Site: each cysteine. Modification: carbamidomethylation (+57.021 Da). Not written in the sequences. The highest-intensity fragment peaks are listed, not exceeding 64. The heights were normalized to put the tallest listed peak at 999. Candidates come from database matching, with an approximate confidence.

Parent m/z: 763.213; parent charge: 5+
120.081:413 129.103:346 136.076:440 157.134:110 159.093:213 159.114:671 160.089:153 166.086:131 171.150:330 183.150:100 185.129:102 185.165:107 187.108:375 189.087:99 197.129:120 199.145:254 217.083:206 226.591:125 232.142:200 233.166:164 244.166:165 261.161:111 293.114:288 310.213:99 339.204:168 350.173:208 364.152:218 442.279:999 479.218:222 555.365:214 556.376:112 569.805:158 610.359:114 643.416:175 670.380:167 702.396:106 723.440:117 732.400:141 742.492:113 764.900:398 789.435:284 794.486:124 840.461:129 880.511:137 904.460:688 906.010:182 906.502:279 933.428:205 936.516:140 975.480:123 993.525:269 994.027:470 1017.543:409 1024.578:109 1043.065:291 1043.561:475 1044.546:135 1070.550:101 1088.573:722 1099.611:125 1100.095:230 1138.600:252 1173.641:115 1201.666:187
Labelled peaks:
120.081 immonium F
129.103 y1-H2O
171.150 a2
199.145 b2
244.166 y2
556.376 y5
569.805 b10++
643.416 y6
670.380 b6
742.492 y7
880.511 b8
993.525 y18++
994.027 y18++ M+1
1043.065 y19++
1043.561 y19++ M+1
1099.611 y20++
1138.600 b10
Best candidate: VVVKDEPLEEISEFLVDNDDVLDKESIVSALKPK 90%
Elemental formula: C170H279N39O59
Theoretical neutral mass: 3811.0030 Da
Intensity explained: 28%
Bond coverage: 11 of 33
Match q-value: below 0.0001
Observed mass: 3811.029 Da
Residues the ladder does not order: V3-E6, P7-L8, I11-F14, D17-I27, A30-K32, P33-K34
Probably mixed in: SVYEPLQTGLIAIDSM[Oxidation]IPIGR [z=3] - b2 187.108, y2 232.142, b3 350.173, y4 442.279, b4 479.218, y5 555.365, y6 702.396, y7 789.435, y8 904.460, b9 975.480, y9 1017.543, b10 1088.573, y11 1201.666

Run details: Species of origin: Arabidopsis thaliana. Thylakoid proteins reduced (TCEP), alkylated (iodoacetamide), trypsin in-solution digest, C18 desalting; nano-LC (Ultimate 3000, PepMap C18) on Orbitrap Exploris 240 with a long acetonitrile gradient; 15N metabolic labelling for turnover. Conditions of this sample: strain: Col-0; genotype: wild type; treatment: 15N metabolic labelling. Digestion of the proteins employed trypsin. The spectra come from Orbitrap Exploris 240, and fragmentation was by HCD.